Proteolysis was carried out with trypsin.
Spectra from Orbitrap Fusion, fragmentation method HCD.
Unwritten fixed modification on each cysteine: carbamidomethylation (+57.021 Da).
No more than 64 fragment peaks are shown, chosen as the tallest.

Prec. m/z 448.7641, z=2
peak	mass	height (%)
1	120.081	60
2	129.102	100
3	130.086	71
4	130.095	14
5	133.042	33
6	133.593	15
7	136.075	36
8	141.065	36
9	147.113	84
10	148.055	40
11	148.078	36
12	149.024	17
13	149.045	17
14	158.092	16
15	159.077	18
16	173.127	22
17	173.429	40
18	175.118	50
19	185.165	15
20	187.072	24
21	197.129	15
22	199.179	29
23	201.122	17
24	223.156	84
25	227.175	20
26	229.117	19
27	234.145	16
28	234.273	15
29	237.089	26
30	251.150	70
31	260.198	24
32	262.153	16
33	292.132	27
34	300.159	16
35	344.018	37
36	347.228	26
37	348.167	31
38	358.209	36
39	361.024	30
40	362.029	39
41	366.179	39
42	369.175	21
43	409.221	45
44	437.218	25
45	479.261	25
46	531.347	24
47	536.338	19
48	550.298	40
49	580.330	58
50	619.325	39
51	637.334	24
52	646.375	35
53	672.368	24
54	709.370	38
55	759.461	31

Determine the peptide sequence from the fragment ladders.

Since the precursor at m/z 448.7641 has charge 2+, its neutral mass is 895.514 Da.

y ions, from the C-terminus, starting at water plus a proton (19.018):
y1 147.113: +128.095 = K
y2 260.198: +113.085 = L/I
y3 347.228: +87.030 = S
y5 531.347: +184.119 = tentatively A + L/I, order unknown
y6 646.375: +115.028 = D
y7 759.461: +113.086 = L/I
Whole peptide (MH+) minus the last y ion: 137.06 = H

b series, N-terminal end first, starting from the mass of a proton (1.007):
b2 251.150: +250.143 = tentatively H + L/I, order unknown
b3 366.179: +115.029 = D
b4 479.261: +113.082 = L/I
b5 550.298: +71.037 = A
b6 637.334: +87.036 = S
Subtracting water and the last b ion from MH+: 241.18 = tentatively K + L/I, order unknown

Match: HLDLASLK, calculated mass 895.513 Da. Note that the steps do not separate L from I.

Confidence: 0.99
Assigned peaks: 129.102: y1-H2O; 130.086: y1-NH3; 147.113: y1; 201.122: y4-NH3^2; 223.156: a2; 251.150: b2; 260.198: y2; 347.228: y3; 348.167: b3-H2O; 366.179: b3; 479.261: b4; 531.347: y5; 550.298: b5; 619.325: b6-H2O; 637.334: b6; 646.375: y6; 759.461: y7